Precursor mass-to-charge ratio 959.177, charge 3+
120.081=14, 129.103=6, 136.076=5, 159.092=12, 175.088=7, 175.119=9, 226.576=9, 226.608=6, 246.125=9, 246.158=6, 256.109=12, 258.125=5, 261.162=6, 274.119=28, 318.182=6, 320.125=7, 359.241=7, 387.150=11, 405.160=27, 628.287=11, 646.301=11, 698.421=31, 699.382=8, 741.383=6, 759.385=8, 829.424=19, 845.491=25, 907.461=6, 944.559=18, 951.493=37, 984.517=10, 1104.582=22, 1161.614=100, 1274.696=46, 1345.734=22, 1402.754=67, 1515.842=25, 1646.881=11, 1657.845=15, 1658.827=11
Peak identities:
y14	1657.845
y14^2+	829.424
y16^2+	907.461
y1-H2O	129.103
imm F	120.081
imm Y	136.076
imm W	159.092
Candidate peptides: {"FNGLAWLFLGVPTSSSLLYKEEFEK": "tentative"}

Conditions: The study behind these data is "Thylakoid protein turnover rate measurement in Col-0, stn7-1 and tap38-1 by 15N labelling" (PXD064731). Origin (species): Arabidopsis thaliana. The sample: strain: Col-0; genotype: wild type; treatment: 15N metabolic labelling. The enzyme used for digestion was trypsin. The measurements used Orbitrap Exploris 240 as the mass spectrometer and HCD for fragmentation.